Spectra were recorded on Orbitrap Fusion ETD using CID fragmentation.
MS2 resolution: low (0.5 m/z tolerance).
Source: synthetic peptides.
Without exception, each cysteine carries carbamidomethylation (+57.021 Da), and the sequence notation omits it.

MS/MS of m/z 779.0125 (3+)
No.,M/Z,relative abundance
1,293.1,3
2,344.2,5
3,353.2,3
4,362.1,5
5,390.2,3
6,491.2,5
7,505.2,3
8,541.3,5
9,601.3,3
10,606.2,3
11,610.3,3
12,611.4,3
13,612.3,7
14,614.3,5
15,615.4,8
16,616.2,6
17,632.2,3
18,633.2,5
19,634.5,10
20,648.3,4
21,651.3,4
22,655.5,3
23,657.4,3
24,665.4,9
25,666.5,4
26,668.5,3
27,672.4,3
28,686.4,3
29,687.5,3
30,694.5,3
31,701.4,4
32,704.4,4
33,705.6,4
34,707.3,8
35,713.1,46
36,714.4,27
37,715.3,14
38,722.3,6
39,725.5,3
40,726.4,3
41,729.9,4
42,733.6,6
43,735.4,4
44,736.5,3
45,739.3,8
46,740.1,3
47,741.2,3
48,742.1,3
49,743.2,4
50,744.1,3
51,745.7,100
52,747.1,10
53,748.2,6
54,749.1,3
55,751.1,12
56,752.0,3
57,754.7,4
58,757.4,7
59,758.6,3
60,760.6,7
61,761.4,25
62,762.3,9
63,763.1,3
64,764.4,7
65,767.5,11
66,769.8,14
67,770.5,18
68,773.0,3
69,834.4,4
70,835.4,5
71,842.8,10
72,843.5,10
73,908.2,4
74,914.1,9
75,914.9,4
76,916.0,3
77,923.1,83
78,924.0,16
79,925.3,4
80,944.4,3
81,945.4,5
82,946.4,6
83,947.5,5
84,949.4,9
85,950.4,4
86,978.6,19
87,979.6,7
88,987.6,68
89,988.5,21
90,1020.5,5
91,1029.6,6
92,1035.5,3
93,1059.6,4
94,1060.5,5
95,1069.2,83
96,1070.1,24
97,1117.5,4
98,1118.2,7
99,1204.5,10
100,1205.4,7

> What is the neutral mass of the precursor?
Take the m/z, subtract 1.00728, multiply what remains by 3, and you get 2334.016 Da.

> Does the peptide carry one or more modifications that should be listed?
No modification to report.

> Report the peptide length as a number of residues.
The peptide is 19 residues long.

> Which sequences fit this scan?
TPYECQECGERFICGSTLK
ID confidence: 99%

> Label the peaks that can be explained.
- 362.1: b3
- 491.2: b4
- 505.2: y5
- 634.5: y11++
- 651.3: b5
- 665.4: y6
- 666.5: y6 13C
- 713.1: y17+++
- 714.4: y12++
- 745.7: y18+++
- 761.4: b6-H2O or y7-NH3
- 769.8: y13-H2O++
- 770.5: b12-H2O++ or y13-NH3++
- 842.8: y14++
- 914.1: y15-H2O++
- 923.1: y15++
- 978.6: y16-H2O++
- 987.6: y16++
- 1069.2: y17++

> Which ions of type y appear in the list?
y5, y6, y11, y12, y14, y15, y16, y17 and y18.

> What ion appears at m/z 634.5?
The peak at m/z 634.5 is the ion y11++, which here means the last 11 residues (GERFICGSTLK), charge 2+.

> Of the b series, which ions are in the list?
b3, b4 and b5.